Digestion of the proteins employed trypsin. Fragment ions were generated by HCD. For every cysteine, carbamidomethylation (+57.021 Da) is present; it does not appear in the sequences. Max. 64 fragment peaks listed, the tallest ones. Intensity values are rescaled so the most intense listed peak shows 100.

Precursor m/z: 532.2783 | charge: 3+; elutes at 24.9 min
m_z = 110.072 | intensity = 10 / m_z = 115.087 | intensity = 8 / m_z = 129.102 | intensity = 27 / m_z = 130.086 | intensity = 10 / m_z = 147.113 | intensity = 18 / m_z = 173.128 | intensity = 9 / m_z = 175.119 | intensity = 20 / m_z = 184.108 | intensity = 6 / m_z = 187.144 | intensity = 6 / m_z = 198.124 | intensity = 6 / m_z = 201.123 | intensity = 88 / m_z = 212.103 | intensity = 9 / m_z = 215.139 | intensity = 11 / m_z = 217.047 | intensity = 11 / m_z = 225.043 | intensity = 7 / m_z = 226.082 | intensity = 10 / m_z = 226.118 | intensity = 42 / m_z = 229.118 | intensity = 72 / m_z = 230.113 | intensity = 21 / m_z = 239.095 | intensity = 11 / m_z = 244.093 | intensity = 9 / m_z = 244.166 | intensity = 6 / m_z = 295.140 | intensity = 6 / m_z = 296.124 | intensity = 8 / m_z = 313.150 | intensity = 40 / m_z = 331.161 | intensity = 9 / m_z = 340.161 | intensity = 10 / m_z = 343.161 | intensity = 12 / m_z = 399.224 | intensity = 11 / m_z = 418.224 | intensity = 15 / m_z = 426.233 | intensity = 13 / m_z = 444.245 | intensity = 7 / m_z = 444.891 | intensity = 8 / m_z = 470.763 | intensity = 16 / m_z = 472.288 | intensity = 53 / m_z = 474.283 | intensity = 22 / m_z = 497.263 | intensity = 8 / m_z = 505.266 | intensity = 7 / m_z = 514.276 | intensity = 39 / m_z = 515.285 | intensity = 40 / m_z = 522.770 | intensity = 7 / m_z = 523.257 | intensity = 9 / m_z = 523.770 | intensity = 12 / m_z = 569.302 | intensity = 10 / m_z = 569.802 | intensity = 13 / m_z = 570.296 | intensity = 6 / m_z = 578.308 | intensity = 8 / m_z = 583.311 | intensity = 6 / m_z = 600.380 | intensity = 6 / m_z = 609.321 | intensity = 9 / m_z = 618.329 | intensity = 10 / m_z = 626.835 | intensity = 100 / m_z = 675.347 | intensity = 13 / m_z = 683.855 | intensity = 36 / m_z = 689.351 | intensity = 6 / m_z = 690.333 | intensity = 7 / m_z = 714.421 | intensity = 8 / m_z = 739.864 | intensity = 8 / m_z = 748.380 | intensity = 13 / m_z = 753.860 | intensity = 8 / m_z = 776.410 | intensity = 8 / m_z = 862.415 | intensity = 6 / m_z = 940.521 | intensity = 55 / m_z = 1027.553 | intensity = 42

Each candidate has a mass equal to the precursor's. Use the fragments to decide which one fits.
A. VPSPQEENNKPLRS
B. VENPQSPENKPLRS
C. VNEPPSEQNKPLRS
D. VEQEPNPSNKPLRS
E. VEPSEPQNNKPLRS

VENPQSPENKPLRS, listed as B. Matched ions (b and y): 4 for A, 13 for B, 7 for C, 6 for D and 6 for E.

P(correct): 99%
Fragment annotation: {"int. NP-CO": 184.11, "int. PQ-CO": 198.12, "a2": 201.12, "int. NP": 212.10, "int. EN-H2O": 226.08, "int. PQ": 226.12, "b2": 229.12, "int. EN": 244.09, "int. PQS-H2O": 295.14, "int. PQS": 313.15, "int. NPQ": 340.16, "b3": 343.16, "y11+++": 418.22, "y8++": 470.76, "y4": 472.29, "y9++": 514.28, "y10-H2O++": 569.30, "y10-NH3++": 569.80, "y10++": 578.31, "y5": 600.38, "y11-NH3++": 618.33, "y11++": 626.84, "y12-NH3++": 675.35, "y12++": 683.86, "y6": 714.42, "y13-NH3++": 739.86, "y13++": 748.38, "y8": 940.52, "y9": 1027.55}